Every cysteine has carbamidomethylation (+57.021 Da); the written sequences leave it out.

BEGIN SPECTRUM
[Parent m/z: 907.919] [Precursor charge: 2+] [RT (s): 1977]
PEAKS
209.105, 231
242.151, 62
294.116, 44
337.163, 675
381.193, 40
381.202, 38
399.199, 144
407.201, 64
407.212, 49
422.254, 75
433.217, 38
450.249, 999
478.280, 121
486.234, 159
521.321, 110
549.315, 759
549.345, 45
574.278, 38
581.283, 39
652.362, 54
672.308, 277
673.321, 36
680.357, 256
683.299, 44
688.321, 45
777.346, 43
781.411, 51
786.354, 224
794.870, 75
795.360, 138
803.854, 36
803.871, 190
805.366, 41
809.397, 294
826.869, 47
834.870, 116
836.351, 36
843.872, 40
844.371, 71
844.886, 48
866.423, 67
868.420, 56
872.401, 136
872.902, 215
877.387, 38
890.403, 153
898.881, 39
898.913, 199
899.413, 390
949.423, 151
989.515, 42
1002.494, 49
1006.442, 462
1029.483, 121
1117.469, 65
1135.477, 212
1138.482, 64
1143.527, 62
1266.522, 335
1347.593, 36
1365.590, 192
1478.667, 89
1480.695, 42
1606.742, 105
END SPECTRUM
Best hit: AHQLVMEGYNWSHDK (prob. 0.99)
Elemental formula: C80H115N23O24S
Theoretical neutral mass: 1813.8206 Da
Explained intensity: 86%
Cleavages seen: 14 of 14
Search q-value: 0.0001
Fragment assignments: 209.105 b2, 242.151 internal QL, 337.163 b3, 381.193 y3-H2O, 399.199 y3, 422.254 a4, 433.217 b4-NH3, 450.249 b4, 478.280 internal HQLV, 486.234 y4, 521.321 a5, 549.315 b5, 652.362 a6, 672.308 y5, 680.357 b6, 683.299 y11++, 777.346 b13++, 786.354 y6, 794.870 y13-H2O++, 795.360 y13-NH3++, 803.871 y13++, 809.397 b7, 834.870 b14++, 866.423 b8, 872.401 y14++, 872.902 y14++ isotope, 898.913 parent-H2O++, 899.413 parent-NH3++, 949.423 y7, 1006.442 y8, 1029.483 b9, 1117.469 y9-H2O, 1135.477 y9, 1143.527 b10, 1266.522 y10, 1347.593 y11-H2O, 1365.590 y11, 1478.667 y12, 1606.742 y13

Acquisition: The sample is from Adineta vaga. Sample details: material: whole animal soluble protein extract. The proteins underwent trypsin digestion. Acquisition was done on timsTOF Pro.